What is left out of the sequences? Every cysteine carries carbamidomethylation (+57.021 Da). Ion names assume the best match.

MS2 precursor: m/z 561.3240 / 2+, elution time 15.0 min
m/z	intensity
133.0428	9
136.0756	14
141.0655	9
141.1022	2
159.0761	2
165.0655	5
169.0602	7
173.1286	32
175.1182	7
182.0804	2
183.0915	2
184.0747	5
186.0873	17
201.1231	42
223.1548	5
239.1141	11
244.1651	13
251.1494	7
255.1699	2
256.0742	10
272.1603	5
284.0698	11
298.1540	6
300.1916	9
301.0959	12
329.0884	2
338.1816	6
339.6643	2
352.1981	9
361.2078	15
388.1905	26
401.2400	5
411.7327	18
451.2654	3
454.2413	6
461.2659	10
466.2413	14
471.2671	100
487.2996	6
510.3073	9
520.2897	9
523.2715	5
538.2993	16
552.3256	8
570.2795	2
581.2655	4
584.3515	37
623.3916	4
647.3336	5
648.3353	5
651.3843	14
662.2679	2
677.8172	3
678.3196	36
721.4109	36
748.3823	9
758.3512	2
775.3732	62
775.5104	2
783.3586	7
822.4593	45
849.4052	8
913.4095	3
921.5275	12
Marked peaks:
m/z 175.1182: y1 +R
m/z 471.2671: y5
m/z 584.3515: y6 +I
m/z 721.4109: y7 +H
m/z 361.2078: y7++
m/z 822.4593: y8 +T
m/z 411.7327: y8++
m/z 921.5275: y9 +V
m/z 461.2659: y9++
m/z 201.1231: b2 +SL
m/z 300.1916: b3 +V
m/z 401.2400: b4 +T
m/z 538.2993: b5 +H
m/z 651.3843: b6 +I
m/z 454.2413: y5-NH3
m/z 520.2897: b5-H2O
m/z 173.1286: a2
m/z 510.3073: a5
m/z 623.3916: a6
m/z 552.3256: p-H2O++
m/z 223.1548: int HI-CO
m/z 239.1141: int TH
m/z 251.1494: int HI
m/z 338.1816: int VTH
m/z 352.1981: int THI
m/z 451.2654: int LVTH
Candidate: SLVTHIPAGAR
How sure: secure, 99%
Alternatives: -
Formula: C49H84N16O14; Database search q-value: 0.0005; From protein: ADAMTS-like protein 2 (Adamtsl2, Q7TSK7); Species: Mus musculus; Neutral mass: 1120.633 Da; Specificity: one end was not made by the enzyme; Stretches of unproven order: S1-L2, P7-A10

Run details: Derived from Mus musculus. Sample details: strain: HEK293T (expression host); material: purified recombinant ADAMTSL2-Myc-6xHis protein. The proteins underwent chymotrypsin digestion. Precursors were fragmented using HCD; instrument: Q Exactive.